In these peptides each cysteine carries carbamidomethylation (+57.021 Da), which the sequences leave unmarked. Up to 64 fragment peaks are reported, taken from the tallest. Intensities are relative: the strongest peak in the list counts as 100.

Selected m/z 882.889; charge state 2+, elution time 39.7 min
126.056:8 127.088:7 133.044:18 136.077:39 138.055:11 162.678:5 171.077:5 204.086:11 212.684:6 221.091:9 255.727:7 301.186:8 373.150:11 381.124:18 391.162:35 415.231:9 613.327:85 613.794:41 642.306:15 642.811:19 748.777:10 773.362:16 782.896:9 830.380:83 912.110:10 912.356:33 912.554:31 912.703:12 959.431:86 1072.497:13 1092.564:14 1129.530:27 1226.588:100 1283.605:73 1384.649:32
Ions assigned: 1226.588 y12; 959.431 y9; 613.327 y6; 830.380 y8; 1283.605 y13; 613.794 y12^2; 136.077 Y immonium; 1384.649 y14; 1129.530 y11; 642.811 y13^2 isotope; 381.124 b3; 133.044 C(cam) immonium; 773.362 y7; 642.306 y13^2; 1072.497 y10; 221.091 b2; 415.231 y4; 301.186 y3
Putative peptide: YGCTGPGLEGCPTNGPK (firm, 99%)
Modifications: only the fixed ones
Calculated monoisotopic mass: 1763.7607 Da
Explained intensity: 75%
Backbone bonds with an ion: 12 of 16
Observed mass: 1763.763 Da

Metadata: This sample is of Homo sapiens origin. Recorded for this sample: material: cells; genotype: EGFR S1039A; extract: EGFR immunoprecipitate; method: AP-MS, Q Exactive. Fragmented using HCD.